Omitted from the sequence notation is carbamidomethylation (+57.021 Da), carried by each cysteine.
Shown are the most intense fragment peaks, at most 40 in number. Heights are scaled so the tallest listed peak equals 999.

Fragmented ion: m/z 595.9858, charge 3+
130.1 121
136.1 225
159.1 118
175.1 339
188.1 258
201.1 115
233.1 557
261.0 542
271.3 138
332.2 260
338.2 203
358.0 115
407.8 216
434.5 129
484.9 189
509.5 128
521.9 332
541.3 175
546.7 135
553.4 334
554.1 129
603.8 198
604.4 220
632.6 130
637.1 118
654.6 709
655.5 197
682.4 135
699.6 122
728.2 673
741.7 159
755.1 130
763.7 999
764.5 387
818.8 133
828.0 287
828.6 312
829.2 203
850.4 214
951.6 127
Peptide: MEAFTTHTGIGVPLRR 0.99
Mods: none
Chemical formula: C78H128N24O22S
Theoretical neutral mass: 1784.9356 Da
Bond coverage: 10 of 15
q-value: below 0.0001
Protein: 3-isopropylmalate dehydratase small subunit (leuD, A0QUZ0)
Location: 1-16
Neutral mass: 1784.936 Da
Labelled peaks: 175.1 = y1, 233.1 = a2, 261.0 = b2, 271.3 = y4^2+, 332.2 = b3, 434.5 = y8^2+, 484.9 = y9^2+, 509.5 = y14^3+, 541.3 = y4, 553.4 = y10^2+, 603.8 = y11^2+, 654.6 = y12^2+, 728.2 = y13^2+, 763.7 = y14^2+, 828.0 = y15^2+, 951.6 = y9-NH3

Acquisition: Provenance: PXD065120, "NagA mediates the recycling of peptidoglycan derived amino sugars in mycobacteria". Species sampled: Mycolicibacterium smegmatis. Conditions of this sample: material: whole cells; medium: Middlebrook 7H9; time: mid-exponential phase (OD600 0.8); genotype: nagA deletion mutant. For digestion, trypsin was used. Spectra from Orbitrap Fusion. Fragment masses are of low resolution, good to about 0.5 m/z.